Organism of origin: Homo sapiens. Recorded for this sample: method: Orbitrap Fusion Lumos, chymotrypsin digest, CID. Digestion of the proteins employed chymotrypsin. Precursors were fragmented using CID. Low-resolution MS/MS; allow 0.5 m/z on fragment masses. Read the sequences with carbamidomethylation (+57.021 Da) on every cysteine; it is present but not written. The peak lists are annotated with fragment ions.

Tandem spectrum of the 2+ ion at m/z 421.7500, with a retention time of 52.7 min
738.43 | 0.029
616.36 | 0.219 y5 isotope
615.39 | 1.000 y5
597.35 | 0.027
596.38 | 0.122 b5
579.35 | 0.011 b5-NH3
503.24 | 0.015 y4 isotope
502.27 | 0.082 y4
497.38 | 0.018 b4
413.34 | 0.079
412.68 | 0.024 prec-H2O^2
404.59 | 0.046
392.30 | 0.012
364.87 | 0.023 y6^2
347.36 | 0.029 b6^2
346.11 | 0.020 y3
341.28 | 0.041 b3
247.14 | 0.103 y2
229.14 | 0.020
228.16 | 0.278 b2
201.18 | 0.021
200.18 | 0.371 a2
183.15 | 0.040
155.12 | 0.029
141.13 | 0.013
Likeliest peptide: NIIRVPM
Estimated confidence: 0.55
Not ruled out: VQIRVPM [0.45]
Neutral mass: 841.485 Da